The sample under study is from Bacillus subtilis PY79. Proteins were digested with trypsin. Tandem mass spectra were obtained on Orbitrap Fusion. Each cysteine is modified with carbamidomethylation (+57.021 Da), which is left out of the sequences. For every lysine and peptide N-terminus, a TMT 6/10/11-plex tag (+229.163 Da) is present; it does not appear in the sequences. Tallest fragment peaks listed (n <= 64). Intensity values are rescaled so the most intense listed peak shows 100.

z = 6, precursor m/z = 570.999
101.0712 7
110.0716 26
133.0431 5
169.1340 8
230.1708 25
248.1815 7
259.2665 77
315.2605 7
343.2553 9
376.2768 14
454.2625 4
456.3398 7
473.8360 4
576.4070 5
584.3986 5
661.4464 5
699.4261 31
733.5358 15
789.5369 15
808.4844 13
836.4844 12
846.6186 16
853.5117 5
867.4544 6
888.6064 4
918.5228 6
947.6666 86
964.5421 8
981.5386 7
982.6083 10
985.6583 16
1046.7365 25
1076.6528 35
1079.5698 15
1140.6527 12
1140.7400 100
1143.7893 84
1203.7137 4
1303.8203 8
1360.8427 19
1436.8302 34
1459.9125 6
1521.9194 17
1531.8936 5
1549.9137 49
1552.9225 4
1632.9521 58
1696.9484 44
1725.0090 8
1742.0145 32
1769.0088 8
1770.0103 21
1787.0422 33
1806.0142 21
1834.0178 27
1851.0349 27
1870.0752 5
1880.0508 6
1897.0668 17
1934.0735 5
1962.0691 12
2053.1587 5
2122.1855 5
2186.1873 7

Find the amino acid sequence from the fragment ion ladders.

The precursor at m/z 570.999, charge 6+, has a neutral mass of 3419.950 Da.

The y-ion series, read from the C-terminus, with a start of 19.018 (water plus a proton):
y1 376.2768: +357.2590 = K(+229.16)
y2 733.5358: +357.2590 = K(+229.16)
y3 846.6186: +113.0828 = L/I
y4 947.6666: +101.0480 = T
y5 1046.7365: +99.0699 = V
y6 1143.7893: +97.0528 = P
y7 1303.8203: +160.0310 = C(+57.02)
y8 1360.8427: +57.0224 = G
y9 1459.9125: +99.0698 = V
MH+ - last y ion: 1961.05 = an unassigned stretch

From the N-terminus, the b series, with one proton (1.007) as its origin:
b1 343.2553: +342.2480 = L/I with the terminal +229.16
b2 456.3398: +113.0845 = L/I
b3 584.3986: +128.0588 = Q
b4 699.4261: +115.0275 = D
b5 836.4844: +137.0583 = H
b6 964.5421: +128.0577 = Q
b7 1079.5698: +115.0277 = D
b8 1436.8302: +357.2604 = K(+229.16)
b9 1549.9137: +113.0835 = L/I
b10 1696.9484: +147.0347 = M(+15.99)
b11 1834.0178: +137.0694 = H
b12 1962.0691: +128.0513 = Q

The match is IIQDHQDKLM[Oxidation]HQVGCPVTIKK (calculated mass 3419.956 Da). Note that the steps do not separate L from I.

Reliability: 99%
Peak labels:
m/z 947.67: y4
m/z 1143.79: y6
m/z 1632.95: b10-CH4SO
m/z 1549.91: b9
m/z 1696.95: b10
m/z 1436.83: b8
m/z 699.43: b4
m/z 1834.02: b11
m/z 110.07: immonium H
m/z 230.17: tag ion
m/z 1046.74: y5
m/z 1806.01: a11
m/z 1770.01: b11-CH4SO
m/z 1360.84: y8
m/z 1521.92: a9
m/z 846.62: y3
m/z 1079.57: b7
m/z 733.54: y2
m/z 376.28: y1
m/z 808.48: a5
m/z 836.48: b5
m/z 1962.07: b12
m/z 343.26: b1
m/z 1303.82: y7
m/z 964.54: b6
m/z 456.34: b2
m/z 101.07: immonium Q
m/z 981.54: b12 2+
m/z 315.26: a1
m/z 1459.91: y9
m/z 1934.07: a12
m/z 584.40: b3
m/z 133.04: immonium C(cam)
m/z 1531.89: b9-H2O